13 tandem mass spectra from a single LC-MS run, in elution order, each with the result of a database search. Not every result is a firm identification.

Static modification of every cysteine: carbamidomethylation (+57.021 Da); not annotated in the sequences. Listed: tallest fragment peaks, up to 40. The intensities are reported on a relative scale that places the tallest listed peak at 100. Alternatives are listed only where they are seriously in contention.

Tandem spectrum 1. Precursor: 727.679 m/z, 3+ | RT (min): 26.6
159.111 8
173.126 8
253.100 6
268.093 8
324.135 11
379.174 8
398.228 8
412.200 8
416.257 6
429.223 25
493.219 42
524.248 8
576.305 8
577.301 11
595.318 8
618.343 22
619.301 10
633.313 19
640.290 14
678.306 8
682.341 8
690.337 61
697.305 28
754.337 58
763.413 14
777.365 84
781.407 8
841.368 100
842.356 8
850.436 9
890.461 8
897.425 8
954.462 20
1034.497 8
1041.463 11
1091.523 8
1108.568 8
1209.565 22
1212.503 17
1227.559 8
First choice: SVKTTTYSTGGGSLSGGFGGGM[+15.9949]R
Confidence: firm, 99%
Other possibilities: -
Modified residues: oxidation on M22; Chemical formula: C90H145N27O34S; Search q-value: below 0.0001
Assignments:
  841.368 y9
  777.365 y9-CH4SO
  754.337 y8
  493.219 y5
  697.305 y7
  429.223 y5-CH4SO
  1209.565 b13-H2O
  618.343 b6
  954.462 y10
  633.313 y7-CH4SO
  640.290 y6
  763.413 b7-H2O
  1041.463 y11
  850.436 b8-H2O
  1034.497 y12-CH4SO
  159.111 a2
  379.174 y3
  781.407 b7
  1091.523 y13-CH4SO
  416.257 b4

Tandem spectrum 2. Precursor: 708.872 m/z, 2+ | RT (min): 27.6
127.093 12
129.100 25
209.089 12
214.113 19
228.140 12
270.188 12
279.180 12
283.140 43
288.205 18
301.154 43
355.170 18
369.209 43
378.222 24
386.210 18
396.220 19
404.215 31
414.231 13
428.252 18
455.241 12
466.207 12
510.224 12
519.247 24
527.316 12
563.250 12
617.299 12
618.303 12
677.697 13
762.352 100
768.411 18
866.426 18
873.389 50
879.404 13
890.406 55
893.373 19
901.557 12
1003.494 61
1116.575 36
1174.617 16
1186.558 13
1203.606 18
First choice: VNSLIQSGVDEGAK
Confidence: firm, 99%
Other possibilities: -
Modified residues: none; Chemical formula: C59H101N17O23; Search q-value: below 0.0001
Assignments:
  762.352 y8
  1003.494 y10
  890.406 y9
  873.389 y9-NH3
  283.140 b3-H2O
  301.154 b3
  1116.575 y11
  404.215 y4
  129.100 y1-H2O
  519.247 y5
  214.113 b2
  396.220 b4-H2O
  386.210 y4-H2O
  1203.606 y12
  414.231 b4
  527.316 b5
  618.303 y6

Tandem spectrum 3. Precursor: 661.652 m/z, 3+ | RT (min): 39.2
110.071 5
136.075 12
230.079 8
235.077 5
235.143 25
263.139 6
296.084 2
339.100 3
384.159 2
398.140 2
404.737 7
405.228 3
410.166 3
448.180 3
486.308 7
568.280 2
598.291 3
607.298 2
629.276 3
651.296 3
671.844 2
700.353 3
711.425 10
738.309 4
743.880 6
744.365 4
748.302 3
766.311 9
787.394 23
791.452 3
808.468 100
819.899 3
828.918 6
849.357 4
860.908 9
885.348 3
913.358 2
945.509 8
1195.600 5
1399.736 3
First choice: VYM[+15.9949]SSGFSYHPPQPTIR
Confidence: firm, 99%
Other possibilities: -
Modified residues: oxidation on M3; Chemical formula: C90H131N23O26S; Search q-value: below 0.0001
Assignments:
  808.468 y7
  235.143 a2
  787.394 y14 2+
  136.075 imm Y
  711.425 y6
  860.908 y15 2+
  945.509 y8
  486.308 y4
  404.737 y7 2+
  743.880 y13 2+
  263.139 b2
  1195.600 y10
  110.071 imm H
  791.452 y7-NH3
  700.353 y12 2+
  1399.736 y12
  671.844 y11 2+
  398.140 int(YM[+15.9949]S)

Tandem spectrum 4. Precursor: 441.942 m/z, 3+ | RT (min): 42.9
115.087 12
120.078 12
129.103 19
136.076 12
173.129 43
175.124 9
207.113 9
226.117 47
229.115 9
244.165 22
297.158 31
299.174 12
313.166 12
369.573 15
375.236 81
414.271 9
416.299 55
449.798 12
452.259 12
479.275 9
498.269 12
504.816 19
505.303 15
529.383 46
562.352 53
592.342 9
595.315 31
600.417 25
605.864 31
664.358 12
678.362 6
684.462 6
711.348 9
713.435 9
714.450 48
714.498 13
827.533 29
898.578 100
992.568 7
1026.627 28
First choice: ISPQALNAIIKR
Confidence: firm, 99%
Other possibilities: -
Modified residues: none; Chemical formula: C59H106N18O16; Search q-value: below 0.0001
Assignments:
  898.578 y8
  375.236 y10 3+
  416.299 y3
  562.352 y10 2+
  714.450 y6
  226.117 int(PQ)
  529.383 y4
  173.129 a2
  605.864 y11 2+
  595.315 int(PQALNA)
  827.533 y7
  1026.627 y9
  600.417 y5
  505.303 y9-NH3 2+
  449.798 y8 2+
  414.271 y7 2+
  592.342 b6-H2O

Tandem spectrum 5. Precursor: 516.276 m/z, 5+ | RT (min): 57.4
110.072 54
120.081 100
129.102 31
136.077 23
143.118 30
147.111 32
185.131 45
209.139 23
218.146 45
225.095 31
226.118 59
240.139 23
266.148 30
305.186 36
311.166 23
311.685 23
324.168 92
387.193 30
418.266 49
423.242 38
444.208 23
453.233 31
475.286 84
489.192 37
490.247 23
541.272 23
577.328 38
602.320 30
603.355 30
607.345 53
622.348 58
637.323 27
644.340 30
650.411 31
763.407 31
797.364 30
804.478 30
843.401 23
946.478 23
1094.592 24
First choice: LAVSHVPHSGKPQELLDM[+15.9949]FGISAK
Confidence: good, 90%
Other possibilities: -
Modified residues: oxidation on M18; Chemical formula: C115H185N31O34S; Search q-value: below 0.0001
Assignments:
  120.081 imm F
  324.168 int(VSH)
  475.286 y5
  226.118 int(PQ)
  622.348 y6
  110.072 imm H
  607.345 b6
  418.266 y4
  218.146 y2
  185.131 b2
  305.186 y3
  147.111 y1
  129.102 y1-H2O
  311.685 y6 2+
  490.247 y9-H2O 2+

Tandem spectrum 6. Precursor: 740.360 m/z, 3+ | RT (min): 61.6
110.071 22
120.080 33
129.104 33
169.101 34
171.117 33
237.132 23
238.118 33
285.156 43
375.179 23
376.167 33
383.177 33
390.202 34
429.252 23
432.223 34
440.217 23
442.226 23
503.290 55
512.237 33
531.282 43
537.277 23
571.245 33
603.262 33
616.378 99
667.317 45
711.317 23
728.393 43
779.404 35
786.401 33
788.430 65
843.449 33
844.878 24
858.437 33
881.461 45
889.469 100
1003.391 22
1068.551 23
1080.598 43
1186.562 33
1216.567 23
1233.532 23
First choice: VGVGAFPTEQDNDTGDLLQSR
Confidence: good, 90%
Other possibilities: -
Modified residues: none; Chemical formula: C93H147N27O36; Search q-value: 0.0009
Assignments:
  889.469 y8
  616.378 y5
  788.430 y7
  503.290 y4
  285.156 int(GVGA)
  390.202 y3
  120.080 imm F
  129.104 a2
  858.437 b9
  844.878 y15 2+
  1216.567 y11-NH3

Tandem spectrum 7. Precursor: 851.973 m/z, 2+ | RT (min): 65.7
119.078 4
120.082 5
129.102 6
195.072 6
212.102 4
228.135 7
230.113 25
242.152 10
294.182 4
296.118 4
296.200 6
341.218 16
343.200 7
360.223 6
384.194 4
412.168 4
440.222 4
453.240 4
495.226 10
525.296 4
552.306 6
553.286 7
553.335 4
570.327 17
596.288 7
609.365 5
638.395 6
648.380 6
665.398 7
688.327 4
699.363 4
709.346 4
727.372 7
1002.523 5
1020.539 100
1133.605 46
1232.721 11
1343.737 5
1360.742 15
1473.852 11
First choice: TQIQVLPAGGETTLFK
Confidence: good, 90%
Other possibilities: -
Modified residues: none; Chemical formula: C77H127N19O24; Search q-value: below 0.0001
Assignments:
  1020.539 y10
  230.113 b2
  570.327 b5
  341.218 int(IQV)
  1360.742 y13
  1473.852 y14
  242.152 int(QI)
  228.135 int(QV)
  343.200 b3
  665.398 b6-H2O
  129.102 y1-H2O
  552.306 b5-H2O
  609.365 y5
  120.082 imm F
  1002.523 y10-H2O
  1343.737 y13-NH3
  212.102 b2-H2O
  453.240 b4-H2O
  294.182 y2

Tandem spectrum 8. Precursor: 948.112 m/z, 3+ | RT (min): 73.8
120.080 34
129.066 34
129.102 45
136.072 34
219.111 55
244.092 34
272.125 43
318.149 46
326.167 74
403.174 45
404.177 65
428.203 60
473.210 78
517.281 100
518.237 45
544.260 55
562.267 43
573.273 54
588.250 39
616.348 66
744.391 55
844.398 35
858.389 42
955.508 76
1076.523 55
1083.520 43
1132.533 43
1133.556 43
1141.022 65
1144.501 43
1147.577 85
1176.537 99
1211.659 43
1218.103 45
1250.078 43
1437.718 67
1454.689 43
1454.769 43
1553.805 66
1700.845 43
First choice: AGAGSFAEAMANFVNEKQQM[+15.9949]QVLNDR
Confidence: tentative, 50%
Other possibilities: AGAGSFAEAM[+15.9949]ANFVNEKQQMQVLNDR [tentative, 40%]
The fragments leave the site open.
Assignments for the first candidate:
  517.281 y4
  1176.537 y20 2+
  473.210 b6-H2O
  1553.805 y13-CH4SO
  616.348 y5
  1141.022 y19 2+
  544.260 b7-H2O
  744.391 y6
  1076.523 y18 2+
  1218.103 y21-CH4SO 2+
  272.125 int(AEA)
  562.267 b7
  1132.533 y19-NH3 2+
  1211.659 y10-CH4SO
  1250.078 y21 2+
  120.080 imm F
  129.066 b2

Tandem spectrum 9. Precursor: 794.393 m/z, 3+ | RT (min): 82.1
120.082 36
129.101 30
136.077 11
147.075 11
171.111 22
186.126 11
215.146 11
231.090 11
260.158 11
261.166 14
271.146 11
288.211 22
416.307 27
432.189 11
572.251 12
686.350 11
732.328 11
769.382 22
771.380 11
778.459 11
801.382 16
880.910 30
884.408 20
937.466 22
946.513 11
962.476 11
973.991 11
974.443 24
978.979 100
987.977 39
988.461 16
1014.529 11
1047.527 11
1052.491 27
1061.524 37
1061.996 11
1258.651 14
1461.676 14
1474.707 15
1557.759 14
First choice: GKMDGTAAELVDERDTALTFLGA
Confidence: good, 90%
Other possibilities: -
Modified residues: none; Chemical formula: C101H165N27O37S; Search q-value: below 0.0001
Assignments:
  978.979 b19-H2O 2+
  987.977 b19 2+
  1061.524 b20 2+
  120.082 imm F
  880.910 b17 2+
  1052.491 b20-H2O 2+
  974.443 b10
  937.466 b18 2+
  171.111 int(LG)
  572.251 b6-H2O
  186.126 b2
  432.189 b4
  732.328 b8
  1047.527 y10-NH3
  147.075 y2
  260.158 y3

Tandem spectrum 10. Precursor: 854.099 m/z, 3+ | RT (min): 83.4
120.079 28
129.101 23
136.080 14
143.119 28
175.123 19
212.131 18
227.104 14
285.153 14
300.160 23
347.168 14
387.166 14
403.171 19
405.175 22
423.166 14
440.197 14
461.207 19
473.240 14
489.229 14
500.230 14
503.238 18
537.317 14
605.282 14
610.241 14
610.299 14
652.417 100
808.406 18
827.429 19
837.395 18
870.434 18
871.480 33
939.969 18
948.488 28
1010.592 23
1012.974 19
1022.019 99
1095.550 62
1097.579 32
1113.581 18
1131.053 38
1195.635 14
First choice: GLEAFFQNERDNEGTSLPLGPLR
Confidence: good, 90%
Other possibilities: -
Modified residues: none; Chemical formula: C112H174N32O37; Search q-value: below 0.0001; Protein: Cytosolic 5'-nucleotidase 1A-like (LOC122147261, A0A9Q9YRK9); Residues: 118-140
Assignments:
  652.417 y6
  1022.019 y18 2+
  1095.550 y19 2+
  1131.053 y20 2+
  120.079 imm F
  143.119 a2
  948.488 y17 2+
  300.160 b3
  1010.592 y10
  827.429 y15 2+
  939.969 y17-NH3 2+

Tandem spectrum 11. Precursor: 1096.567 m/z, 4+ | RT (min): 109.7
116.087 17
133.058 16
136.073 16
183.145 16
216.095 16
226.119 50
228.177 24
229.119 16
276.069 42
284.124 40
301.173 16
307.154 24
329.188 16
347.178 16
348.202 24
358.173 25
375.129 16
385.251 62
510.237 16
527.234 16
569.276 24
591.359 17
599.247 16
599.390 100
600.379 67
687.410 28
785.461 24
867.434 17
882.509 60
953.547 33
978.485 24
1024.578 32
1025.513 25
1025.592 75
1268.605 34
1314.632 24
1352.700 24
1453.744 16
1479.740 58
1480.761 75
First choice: DCVEELINHILSQIQSPNKPLHPQLPNEDAAPADLTPIR
Confidence: good, 90%
Other possibilities: -
Modified residues: only the fixed ones; Chemical formula: C191H308N54O62S; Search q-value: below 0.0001
Assignments:
  599.390 y5
  1480.761 y27 2+
  385.251 y3
  882.509 y8
  1479.740 y14
  276.069 b2
  284.124 int(PAD)
  953.547 y9
  1024.578 y10
  348.202 int(PLH)
  785.461 y7
  375.129 b3

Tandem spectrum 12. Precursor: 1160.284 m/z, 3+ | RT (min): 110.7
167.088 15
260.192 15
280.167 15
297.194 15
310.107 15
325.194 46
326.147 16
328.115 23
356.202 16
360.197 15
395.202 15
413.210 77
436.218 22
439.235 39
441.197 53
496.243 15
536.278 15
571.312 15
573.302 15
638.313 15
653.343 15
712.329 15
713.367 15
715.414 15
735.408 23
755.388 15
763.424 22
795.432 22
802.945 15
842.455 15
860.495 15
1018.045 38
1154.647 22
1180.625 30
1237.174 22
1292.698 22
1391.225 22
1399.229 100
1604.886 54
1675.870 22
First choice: [-17.0265]-QSEILQPVQNPNLPYVAPISGGLREGMALYLK
Confidence: good, 90%
Other possibilities: -
Modified residues: cyclisation to pyroglutamate on the N-terminus; Chemical formula: C158H252N40O46S; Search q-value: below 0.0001
Assignments:
  1399.229 y26 2+
  1604.886 y15
  441.197 b4
  1018.045 y19 2+
  328.115 b3
  795.432 y7
  1237.174 y23 2+
  1292.698 y24-NH3 2+
  1675.870 y31-NH3 2+
  326.147 int(NPN)
  260.192 y2
  310.107 b3-H2O
  536.278 b5-H2O
  802.945 y15 2+

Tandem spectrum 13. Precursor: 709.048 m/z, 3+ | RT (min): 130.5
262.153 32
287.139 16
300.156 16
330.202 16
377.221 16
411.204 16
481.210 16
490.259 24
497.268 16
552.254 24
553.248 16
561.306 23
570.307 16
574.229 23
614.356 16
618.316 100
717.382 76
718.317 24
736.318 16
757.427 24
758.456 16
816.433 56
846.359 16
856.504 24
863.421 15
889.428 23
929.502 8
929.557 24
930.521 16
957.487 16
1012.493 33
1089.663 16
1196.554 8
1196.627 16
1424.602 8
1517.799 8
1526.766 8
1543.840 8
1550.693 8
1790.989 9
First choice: [-17.0265]-QPVPM[+15.9949]PSYLIAIVVGAVESR
Confidence: good, 90%
Other possibilities: -
Modified residues: cyclisation to pyroglutamate on the N-terminus and oxidation on M5; Chemical formula: C97H157N23O28S; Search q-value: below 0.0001
Assignments:
  618.316 y6
  717.382 y7
  1012.493 b9
  262.153 y2
  490.259 y4
  552.254 b5
  718.317 b7-H2O
  929.557 y9
  561.306 y5
  300.156 int(AVE)
  1196.627 b11

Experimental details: Sample organism: Cyprinus carpio. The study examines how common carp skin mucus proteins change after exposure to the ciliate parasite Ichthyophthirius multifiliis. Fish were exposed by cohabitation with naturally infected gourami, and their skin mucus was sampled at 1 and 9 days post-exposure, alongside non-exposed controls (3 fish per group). The sample: material: skin mucus; treatment: Ichthyophthirius multifiliis exposure by cohabitation; time: 1 day post-exposure; group: exposed 1 day. Enzymatic digestion was performed using trypsin. Which instrument? TripleTOF 5600.